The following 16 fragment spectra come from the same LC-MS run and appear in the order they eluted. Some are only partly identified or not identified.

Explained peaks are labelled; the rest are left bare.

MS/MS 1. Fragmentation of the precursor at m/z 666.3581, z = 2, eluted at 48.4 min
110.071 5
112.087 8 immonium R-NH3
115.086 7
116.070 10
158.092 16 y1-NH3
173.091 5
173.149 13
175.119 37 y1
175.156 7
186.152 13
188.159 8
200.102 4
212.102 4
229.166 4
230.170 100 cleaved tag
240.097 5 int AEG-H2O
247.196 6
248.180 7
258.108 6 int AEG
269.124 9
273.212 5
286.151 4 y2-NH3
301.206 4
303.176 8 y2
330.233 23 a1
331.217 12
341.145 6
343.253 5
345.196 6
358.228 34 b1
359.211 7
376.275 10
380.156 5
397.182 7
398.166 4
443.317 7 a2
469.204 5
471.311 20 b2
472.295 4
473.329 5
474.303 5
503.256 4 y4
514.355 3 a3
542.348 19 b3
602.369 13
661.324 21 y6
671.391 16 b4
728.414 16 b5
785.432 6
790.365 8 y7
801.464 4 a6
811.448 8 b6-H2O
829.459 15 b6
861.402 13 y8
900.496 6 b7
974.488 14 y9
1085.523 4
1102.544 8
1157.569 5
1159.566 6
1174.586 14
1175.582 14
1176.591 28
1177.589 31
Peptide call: [TMT6plex]-QLAEGTAQ[Deamidated]QR
Reliability: 95%
Calculated mass: 1330.7044 Da
Precursor error: -2.1 ppm
Matched intensity: 56%
Bonds covered: 9 of 9
From protein: Plectin (PLEC, Q15149)
Residues whose order the peaks leave open: none

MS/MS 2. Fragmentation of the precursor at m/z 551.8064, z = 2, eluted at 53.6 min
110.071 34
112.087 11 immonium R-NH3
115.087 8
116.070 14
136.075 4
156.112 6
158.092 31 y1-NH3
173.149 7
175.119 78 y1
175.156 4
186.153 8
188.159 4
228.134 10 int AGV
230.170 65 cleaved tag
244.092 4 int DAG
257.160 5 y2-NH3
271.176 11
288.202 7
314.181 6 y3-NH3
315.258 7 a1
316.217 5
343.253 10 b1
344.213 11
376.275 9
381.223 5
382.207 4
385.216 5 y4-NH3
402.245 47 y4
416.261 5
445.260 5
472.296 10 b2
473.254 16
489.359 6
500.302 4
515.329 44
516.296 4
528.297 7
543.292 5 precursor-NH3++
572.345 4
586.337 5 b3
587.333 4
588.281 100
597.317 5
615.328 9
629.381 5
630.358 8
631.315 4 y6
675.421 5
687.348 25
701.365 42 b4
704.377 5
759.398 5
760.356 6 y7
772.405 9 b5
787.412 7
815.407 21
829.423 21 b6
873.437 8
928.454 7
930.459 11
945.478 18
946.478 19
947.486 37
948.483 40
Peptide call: [TMT6plex]-IQ[Deamidated]NDAGVR
Reliability: 95%
Calculated mass: 1101.5981 Da
Precursor error: +0.1 ppm
Matched intensity: 40%
Bonds covered: 7 of 7
Residues whose order the peaks leave open: none
Looks chimeric with: [TMT6plex]-NEDVQLR (2+), giving 288.202 y2; 416.261 y3; 473.254 b2; 515.329 y4; 588.281 b3; 630.358 y5; 687.348 b4; 759.398 y6; 815.407 b5

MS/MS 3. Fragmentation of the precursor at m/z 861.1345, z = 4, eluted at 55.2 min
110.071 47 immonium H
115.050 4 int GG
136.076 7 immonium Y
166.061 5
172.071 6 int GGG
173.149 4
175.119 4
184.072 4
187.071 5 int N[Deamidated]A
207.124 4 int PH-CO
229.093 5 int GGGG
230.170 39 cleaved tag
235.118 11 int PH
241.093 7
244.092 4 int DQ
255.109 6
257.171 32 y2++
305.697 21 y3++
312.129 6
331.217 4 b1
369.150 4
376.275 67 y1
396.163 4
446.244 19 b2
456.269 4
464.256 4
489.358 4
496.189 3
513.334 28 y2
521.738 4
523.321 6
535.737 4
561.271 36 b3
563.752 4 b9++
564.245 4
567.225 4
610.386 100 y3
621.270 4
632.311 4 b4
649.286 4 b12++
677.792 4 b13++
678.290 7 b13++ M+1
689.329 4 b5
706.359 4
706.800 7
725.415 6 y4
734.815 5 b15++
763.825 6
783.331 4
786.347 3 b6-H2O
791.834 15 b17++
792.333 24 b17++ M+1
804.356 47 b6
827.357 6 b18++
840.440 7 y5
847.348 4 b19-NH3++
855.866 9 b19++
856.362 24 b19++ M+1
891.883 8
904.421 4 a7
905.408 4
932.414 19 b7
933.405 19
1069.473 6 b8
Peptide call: [TMT6plex]-TDN[Deamidated]AGDQHGGGGGGGGGAGAAGGGGGGENYDDPHK[TMT6plex] picked at isotope +1
Reliability: 90%
Calculated mass: 3439.5051 Da
Matched intensity: 83%
Bonds covered: 20 of 34
From protein: Heterogeneous nuclear ribonucleoprotein L (HNRNPL, P14866)
Residues whose order the peaks leave open: A20-Y30

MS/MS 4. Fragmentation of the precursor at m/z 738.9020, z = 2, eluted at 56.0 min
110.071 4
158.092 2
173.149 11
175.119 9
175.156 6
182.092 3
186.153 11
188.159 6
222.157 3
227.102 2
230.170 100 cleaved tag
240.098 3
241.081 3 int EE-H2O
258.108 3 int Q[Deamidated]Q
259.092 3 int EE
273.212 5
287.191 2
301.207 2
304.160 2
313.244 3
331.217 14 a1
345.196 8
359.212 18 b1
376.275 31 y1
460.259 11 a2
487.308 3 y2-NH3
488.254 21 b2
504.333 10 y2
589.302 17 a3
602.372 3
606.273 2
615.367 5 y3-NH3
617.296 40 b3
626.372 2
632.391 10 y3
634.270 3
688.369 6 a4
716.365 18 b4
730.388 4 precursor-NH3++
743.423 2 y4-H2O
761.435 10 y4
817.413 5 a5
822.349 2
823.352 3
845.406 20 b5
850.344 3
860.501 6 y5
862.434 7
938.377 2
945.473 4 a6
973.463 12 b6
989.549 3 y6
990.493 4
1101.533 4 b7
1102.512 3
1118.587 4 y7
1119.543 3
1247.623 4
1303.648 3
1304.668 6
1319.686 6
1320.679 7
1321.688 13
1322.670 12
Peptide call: [TMT6plex]-EEEVQ[Deamidated]QQK[TMT6plex]
Reliability: 99%
Calculated mass: 1475.7873 Da
Precursor error: +1.4 ppm
Matched intensity: 69%
Bonds covered: 7 of 7
From protein: FAS-associated factor 2 (FAF2, Q96CS3)
Residues whose order the peaks leave open: none

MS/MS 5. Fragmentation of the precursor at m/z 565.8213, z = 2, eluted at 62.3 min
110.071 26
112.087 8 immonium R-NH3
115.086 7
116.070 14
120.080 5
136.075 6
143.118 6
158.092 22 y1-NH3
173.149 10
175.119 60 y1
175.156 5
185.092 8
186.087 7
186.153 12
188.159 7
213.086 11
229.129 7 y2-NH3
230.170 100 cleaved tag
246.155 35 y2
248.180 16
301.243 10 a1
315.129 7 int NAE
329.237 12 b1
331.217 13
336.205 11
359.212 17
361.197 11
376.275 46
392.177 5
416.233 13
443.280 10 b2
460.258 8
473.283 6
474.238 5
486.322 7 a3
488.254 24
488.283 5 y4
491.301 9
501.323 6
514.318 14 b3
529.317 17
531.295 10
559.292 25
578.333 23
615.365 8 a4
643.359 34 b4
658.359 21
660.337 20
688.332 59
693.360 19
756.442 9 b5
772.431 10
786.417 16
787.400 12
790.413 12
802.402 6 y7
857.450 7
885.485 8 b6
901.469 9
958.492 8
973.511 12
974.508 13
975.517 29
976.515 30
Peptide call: [TMT6plex]-VNAELQ[Deamidated]AR
Reliability: 99%
Calculated mass: 1129.6294 Da
Precursor error: -1.2 ppm
Matched intensity: 35%
Bonds covered: 7 of 7
From protein: Apoptosis-inducing factor 1, mitochondrial (AIFM1, O95831)
Residues whose order the peaks leave open: none

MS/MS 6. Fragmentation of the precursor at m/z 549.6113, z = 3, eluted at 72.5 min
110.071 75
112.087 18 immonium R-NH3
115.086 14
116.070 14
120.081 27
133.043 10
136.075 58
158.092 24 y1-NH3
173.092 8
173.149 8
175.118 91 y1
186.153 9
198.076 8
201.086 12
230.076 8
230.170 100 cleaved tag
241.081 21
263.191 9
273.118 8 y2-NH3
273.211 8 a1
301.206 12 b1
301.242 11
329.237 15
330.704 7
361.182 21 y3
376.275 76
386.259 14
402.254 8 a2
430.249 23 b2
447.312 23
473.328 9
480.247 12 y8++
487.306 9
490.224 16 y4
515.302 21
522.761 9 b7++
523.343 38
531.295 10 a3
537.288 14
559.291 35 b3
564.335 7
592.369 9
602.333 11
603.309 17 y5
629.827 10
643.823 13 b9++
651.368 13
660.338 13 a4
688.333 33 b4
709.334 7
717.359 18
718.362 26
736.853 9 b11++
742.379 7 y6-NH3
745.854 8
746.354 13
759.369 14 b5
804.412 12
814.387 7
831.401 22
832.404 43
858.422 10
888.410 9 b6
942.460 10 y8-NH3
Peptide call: [TMT6plex]-AQ[Deamidated]EEAERLEADR
Reliability: 99%
Calculated mass: 1645.8110 Da
Precursor error: +0.6 ppm
Matched intensity: 41%
Bonds covered: 10 of 11
From protein: Ezrin (EZR, P15311)
Residues whose order the peaks leave open: A10-D11

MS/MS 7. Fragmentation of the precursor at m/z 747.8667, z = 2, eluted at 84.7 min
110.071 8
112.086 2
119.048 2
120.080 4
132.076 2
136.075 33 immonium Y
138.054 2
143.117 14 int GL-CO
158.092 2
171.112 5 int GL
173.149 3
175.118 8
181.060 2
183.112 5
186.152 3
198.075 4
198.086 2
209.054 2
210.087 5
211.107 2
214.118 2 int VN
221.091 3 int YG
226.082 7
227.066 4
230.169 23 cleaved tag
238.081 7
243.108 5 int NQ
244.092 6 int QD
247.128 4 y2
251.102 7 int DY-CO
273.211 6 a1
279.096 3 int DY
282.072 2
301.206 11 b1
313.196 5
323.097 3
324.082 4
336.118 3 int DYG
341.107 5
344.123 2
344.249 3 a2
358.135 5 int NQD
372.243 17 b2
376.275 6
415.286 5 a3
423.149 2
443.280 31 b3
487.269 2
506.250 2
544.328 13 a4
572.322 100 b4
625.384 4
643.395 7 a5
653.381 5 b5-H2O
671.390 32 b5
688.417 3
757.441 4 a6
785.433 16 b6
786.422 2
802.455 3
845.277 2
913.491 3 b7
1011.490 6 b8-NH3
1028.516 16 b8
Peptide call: [TMT6plex]-AAAEVNQDYGLD
Reliability: 99%
Calculated mass: 1493.7201 Da
Precursor error: -0.8 ppm
Matched intensity: 76%
Bonds covered: 9 of 11
From protein: Fumarate hydratase, mitochondrial (FH, P07954)
Residues whose order the peaks leave open: Y9-G10, L11-D12

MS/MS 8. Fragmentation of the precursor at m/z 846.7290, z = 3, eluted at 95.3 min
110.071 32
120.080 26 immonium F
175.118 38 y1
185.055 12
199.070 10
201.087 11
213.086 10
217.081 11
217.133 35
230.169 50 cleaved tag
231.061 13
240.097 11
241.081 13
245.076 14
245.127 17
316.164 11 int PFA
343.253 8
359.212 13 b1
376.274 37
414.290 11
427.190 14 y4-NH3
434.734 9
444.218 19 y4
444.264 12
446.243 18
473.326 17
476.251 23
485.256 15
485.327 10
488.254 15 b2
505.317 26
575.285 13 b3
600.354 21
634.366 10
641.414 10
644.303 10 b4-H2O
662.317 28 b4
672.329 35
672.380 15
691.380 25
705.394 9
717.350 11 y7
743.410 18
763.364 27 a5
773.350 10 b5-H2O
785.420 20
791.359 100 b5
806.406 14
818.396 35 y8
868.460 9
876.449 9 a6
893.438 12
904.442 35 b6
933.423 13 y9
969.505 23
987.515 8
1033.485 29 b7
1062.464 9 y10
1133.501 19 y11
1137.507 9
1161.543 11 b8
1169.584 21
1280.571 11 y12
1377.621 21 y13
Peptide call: [TMT6plex]-EESSELEQPFAQ[Deamidated]DTSSVGPDR
Reliability: 99%
Calculated mass: 2537.1608 Da
Precursor error: +1.7 ppm
Matched intensity: 48%
Bonds covered: 16 of 20
Residues whose order the peaks leave open: S15-V17, G18-D20

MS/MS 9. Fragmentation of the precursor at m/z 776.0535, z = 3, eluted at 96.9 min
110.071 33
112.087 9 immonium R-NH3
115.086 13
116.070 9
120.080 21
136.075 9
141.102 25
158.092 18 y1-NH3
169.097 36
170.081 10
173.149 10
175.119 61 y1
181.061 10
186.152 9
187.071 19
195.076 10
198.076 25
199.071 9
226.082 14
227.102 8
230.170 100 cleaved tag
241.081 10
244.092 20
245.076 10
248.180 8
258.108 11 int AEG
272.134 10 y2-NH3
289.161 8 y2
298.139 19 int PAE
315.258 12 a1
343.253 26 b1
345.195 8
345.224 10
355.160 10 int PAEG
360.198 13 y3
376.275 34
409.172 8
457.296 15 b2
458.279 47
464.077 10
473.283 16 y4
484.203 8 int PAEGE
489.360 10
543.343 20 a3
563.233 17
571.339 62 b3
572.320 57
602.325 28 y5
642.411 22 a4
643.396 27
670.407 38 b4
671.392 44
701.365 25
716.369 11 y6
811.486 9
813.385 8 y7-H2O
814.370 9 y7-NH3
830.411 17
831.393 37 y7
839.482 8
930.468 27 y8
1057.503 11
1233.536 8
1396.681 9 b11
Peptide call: [TMT6plex]-INNVPAEGENEVN[Deamidated]NELANR
Reliability: 65%
Also possible: [TMT6plex]-INNVPAEGENEVNN[Deamidated]ELANR (15%); [TMT6plex]-IN[Deamidated]NVPAEGENEVNNELANR (5%); [TMT6plex]-INN[Deamidated]VPAEGENEVNNELANR (5%)
From protein: CYFIP-related Rac1 interactor B (CYRIB, Q9NUQ9)

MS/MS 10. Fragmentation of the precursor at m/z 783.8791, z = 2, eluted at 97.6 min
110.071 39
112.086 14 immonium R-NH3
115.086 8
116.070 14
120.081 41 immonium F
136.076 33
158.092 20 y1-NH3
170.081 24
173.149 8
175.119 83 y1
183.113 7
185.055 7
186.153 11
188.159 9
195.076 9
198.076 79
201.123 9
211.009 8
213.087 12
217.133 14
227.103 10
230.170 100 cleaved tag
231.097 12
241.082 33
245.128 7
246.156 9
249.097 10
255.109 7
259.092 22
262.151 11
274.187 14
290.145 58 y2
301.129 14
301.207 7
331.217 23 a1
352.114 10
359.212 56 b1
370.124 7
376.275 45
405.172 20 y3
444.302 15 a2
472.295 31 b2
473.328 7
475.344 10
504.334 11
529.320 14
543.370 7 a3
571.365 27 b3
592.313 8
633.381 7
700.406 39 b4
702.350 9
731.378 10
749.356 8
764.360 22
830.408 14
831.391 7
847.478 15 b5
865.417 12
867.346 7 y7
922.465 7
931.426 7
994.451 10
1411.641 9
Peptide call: [TMT6plex]-ELVEFAQ[Deamidated]DDDR
Reliability: 95%
Calculated mass: 1565.7412 Da
Precursor error: +1.5 ppm
Matched intensity: 45%
Bonds covered: 8 of 10
From protein: Clathrin interactor 1 (CLINT1, Q14677)
Residues whose order the peaks leave open: A6-D8

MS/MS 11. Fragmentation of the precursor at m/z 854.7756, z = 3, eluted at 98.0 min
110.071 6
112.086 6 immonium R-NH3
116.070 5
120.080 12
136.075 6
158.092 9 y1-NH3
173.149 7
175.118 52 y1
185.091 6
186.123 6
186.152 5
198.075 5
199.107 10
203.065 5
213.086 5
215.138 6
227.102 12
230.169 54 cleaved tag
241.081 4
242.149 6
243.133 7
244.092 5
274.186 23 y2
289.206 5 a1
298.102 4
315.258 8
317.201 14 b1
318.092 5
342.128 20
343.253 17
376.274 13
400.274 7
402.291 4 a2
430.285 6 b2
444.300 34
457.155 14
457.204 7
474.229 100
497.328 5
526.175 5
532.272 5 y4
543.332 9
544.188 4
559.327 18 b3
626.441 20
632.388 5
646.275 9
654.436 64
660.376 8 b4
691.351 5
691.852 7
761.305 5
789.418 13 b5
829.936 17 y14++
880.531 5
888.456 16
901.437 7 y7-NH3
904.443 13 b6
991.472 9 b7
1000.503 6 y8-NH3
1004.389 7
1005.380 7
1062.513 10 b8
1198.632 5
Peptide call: [TMT6plex]-SLETEN[Deamidated]SALQLQ[Deamidated]VTEREEVR
Reliability: 55%
Also possible: [TMT6plex]-SLETEN[Deamidated]SALQ[Deamidated]LQVTEREEVR (45%)
From protein: Lamin-B1 (LMNB1, P20700)

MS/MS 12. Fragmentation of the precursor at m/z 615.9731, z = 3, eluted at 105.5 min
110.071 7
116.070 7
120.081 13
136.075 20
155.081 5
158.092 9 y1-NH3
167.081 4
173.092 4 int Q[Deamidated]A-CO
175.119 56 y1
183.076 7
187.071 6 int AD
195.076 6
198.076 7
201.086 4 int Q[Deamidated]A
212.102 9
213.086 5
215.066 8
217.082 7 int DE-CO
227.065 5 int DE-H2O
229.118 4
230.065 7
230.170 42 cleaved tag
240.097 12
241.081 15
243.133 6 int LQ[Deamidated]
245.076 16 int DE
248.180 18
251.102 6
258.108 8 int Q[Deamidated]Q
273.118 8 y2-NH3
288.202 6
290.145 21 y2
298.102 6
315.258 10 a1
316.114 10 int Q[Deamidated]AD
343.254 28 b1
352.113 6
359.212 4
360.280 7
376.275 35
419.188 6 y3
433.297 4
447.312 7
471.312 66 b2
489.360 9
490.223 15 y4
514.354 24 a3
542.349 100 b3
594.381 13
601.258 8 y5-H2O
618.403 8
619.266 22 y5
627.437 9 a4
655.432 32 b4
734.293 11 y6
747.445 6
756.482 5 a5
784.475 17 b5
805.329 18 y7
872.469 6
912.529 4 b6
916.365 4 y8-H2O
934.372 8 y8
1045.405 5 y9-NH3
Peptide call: [TMT6plex]-IQALQ[Deamidated]QQ[Deamidated]ADEAEDR
Reliability: 98%
Calculated mass: 1844.8955 Da
Precursor error: +1.1 ppm
Matched intensity: 68%
Bonds covered: 13 of 13
From protein: Tropomyosin alpha-4 chain (TPM4, P67936)
Residues whose order the peaks leave open: none

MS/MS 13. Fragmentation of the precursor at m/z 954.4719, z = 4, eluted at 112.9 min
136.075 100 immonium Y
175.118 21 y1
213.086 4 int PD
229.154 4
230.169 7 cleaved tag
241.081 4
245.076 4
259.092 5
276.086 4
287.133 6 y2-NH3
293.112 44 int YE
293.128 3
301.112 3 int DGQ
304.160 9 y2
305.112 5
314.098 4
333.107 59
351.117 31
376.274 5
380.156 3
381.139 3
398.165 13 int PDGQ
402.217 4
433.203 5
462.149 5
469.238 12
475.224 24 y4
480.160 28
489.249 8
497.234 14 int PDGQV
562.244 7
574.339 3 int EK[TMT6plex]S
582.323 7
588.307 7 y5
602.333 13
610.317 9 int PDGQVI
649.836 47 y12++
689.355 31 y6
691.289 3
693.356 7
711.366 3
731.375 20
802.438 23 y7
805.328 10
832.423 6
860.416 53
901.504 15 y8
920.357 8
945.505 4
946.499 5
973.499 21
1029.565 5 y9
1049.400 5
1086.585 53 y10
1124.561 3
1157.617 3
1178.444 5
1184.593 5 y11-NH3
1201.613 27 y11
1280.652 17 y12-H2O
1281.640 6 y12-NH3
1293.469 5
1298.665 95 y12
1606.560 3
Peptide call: [TMT6plex]-EQEM[Oxidation]ATAASSSSLEK[TMT6plex]SYELPDGQVITIGNER
Reliability: 90%
Calculated mass: 3813.8984 Da
Precursor error: -10.5 ppm
Matched intensity: 60%
Bonds covered: 11 of 30
Residues whose order the peaks leave open: E1-L19, G28-N29

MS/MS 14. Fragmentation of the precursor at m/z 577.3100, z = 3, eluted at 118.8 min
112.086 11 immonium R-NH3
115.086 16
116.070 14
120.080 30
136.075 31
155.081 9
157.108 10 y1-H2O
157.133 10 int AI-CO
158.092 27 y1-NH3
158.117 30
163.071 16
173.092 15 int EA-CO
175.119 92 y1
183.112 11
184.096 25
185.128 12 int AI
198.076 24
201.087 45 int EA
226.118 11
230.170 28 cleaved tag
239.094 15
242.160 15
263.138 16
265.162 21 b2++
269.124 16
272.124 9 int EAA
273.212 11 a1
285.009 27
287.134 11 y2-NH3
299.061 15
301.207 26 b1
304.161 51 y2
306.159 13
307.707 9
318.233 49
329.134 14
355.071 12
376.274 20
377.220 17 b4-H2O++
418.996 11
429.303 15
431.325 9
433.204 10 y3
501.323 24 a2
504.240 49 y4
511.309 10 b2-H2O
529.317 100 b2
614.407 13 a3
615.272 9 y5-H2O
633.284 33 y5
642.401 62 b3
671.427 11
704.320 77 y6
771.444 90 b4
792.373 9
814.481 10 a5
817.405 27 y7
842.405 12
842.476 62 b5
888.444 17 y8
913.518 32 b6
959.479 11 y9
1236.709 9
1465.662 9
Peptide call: [TMT6plex]-AK[Succinyl]LEAAIAEAEER
Reliability: 90%
Calculated mass: 1728.9097 Da
Precursor error: -0.9 ppm
Matched intensity: 66%
Bonds covered: 12 of 12
From protein: Keratin, type II cytoskeletal 7 (KRT7, P08729)
Residues whose order the peaks leave open: none

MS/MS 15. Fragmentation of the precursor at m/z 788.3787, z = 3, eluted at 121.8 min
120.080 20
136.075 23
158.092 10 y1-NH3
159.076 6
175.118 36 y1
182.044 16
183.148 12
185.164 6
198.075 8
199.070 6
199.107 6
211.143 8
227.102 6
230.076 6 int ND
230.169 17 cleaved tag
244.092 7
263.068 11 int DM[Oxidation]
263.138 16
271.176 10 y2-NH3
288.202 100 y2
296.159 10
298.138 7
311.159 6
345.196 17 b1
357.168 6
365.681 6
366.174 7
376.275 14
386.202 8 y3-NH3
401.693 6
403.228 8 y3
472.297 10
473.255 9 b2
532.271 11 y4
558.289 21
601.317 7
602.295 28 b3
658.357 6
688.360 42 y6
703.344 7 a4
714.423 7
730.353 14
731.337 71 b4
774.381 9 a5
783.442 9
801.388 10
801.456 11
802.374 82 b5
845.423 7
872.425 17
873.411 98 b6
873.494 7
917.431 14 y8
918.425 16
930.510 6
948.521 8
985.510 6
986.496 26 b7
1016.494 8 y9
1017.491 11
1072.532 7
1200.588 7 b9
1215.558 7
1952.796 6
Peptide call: [TMT6plex]-DQQ[Deamidated]EAALVDM[Oxidation]VNDGVEDLR
Reliability: 95%
Calculated mass: 2362.1161 Da
Precursor error: -0.8 ppm
Matched intensity: 62%
Bonds covered: 15 of 18
From protein: Glutathione S-transferase P (GSTP1, P09211)
Residues whose order the peaks leave open: V8-D9, N12-D13, G14-V15

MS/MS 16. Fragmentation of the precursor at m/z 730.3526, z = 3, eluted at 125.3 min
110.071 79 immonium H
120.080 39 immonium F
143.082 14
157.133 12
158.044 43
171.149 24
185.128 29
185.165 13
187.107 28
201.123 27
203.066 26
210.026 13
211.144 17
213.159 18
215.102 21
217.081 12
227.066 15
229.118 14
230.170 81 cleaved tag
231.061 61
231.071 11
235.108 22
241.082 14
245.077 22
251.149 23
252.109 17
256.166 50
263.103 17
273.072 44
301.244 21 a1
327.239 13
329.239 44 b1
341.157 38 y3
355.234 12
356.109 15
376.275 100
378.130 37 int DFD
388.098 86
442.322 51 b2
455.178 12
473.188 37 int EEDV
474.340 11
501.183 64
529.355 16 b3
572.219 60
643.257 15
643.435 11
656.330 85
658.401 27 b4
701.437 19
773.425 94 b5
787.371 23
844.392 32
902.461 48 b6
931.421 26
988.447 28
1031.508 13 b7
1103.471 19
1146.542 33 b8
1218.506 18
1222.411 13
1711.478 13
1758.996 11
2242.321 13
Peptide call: [TMT6plex]-VLSEDEEDVDFDIIHNA
Reliability: 99%
Calculated mass: 2188.0375 Da
Precursor error: -0.7 ppm
Matched intensity: 34%
Bonds covered: 9 of 16
From protein: Filamin-B (FLNB, O75369)
Residues whose order the peaks leave open: V9-I14, H15-A17

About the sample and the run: Biological source: Homo sapiens. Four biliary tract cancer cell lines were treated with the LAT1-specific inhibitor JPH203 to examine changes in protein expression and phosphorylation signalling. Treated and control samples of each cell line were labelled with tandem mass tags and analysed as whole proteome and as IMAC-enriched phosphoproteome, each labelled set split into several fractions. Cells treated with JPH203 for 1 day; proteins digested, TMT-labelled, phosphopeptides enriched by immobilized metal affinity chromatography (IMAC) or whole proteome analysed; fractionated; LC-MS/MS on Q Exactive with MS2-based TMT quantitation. The sample: strain: HuCCT1; material: biliary tract cancer cells; extract: whole proteome. Protease for the digest: trypsin. Spectra from Q Exactive.